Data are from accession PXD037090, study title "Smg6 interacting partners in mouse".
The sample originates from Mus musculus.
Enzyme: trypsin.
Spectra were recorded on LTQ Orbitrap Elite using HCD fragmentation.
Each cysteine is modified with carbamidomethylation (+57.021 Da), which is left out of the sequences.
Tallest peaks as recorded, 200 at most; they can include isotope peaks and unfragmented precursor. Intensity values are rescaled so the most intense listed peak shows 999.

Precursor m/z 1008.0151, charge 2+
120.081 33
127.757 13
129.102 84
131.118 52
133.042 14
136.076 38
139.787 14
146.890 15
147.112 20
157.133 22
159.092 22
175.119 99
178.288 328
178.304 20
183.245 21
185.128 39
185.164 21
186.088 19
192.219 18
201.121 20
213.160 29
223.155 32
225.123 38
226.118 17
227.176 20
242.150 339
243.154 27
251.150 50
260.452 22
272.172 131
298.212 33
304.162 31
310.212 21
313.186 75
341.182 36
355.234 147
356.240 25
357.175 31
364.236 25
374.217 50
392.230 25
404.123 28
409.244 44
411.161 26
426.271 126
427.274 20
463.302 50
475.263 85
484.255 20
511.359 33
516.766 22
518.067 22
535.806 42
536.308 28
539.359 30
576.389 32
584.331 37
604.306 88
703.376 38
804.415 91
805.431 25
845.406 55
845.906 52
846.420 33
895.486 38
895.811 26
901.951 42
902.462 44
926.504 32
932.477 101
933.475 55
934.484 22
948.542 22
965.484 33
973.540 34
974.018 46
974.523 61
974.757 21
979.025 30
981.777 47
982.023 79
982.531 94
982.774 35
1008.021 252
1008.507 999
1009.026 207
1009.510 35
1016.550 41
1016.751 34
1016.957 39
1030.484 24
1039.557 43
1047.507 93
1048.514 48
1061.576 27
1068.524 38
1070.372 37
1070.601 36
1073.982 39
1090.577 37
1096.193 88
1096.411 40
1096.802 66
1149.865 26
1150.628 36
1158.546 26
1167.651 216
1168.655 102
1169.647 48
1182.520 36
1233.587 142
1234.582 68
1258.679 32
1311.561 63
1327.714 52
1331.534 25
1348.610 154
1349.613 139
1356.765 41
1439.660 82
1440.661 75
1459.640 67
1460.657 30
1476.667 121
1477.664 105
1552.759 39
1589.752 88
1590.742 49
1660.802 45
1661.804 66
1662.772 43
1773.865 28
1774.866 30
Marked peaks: y1 175.119, y3 374.217, y4 475.263, y5 604.306, y6 703.376, y7 804.415, y8 932.477, y9 1047.507, y10 1233.587, y11 1348.610, y12 1476.667, y13 1589.752, y14 1660.802, y15 1773.865, b2 242.150, b3 355.234, b4 426.271, b5 539.359, y9-NH3 1030.484, y12-NH3 1459.640, b2-NH3 225.123, b4-NH3 409.244, a5 511.359, LAL internal 298.212, QLA internal 313.186, LQD internal 357.175, imm(W) 159.092, b2 isotope 243.154, b3 isotope 356.240, b4 isotope 427.274, y8 isotope 933.475, y8 2nd isotope 934.484, y9 isotope 1048.514, y10 isotope 1234.582, y11 isotope 1349.613, y12 isotope 1477.664, y13 isotope 1590.742, y14 isotope 1661.804, y15 isotope 1774.866
Peptide: LQLALQDWDQTVETAQR - 0.99
Modifications: none | Chemical formula: C87H139N25O30 | Theoretical neutral mass: 2014.0120 Da | Intensity explained: 35% | Backbone bonds with an ion: 14 of 16 | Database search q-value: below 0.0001 | From protein: Tetratricopeptide repeat protein 21B (Ttc21b, Q0HA38) | Residues: 221-237 | Protein's organism: Mus musculus | Measured neutral mass: 2014.016 Da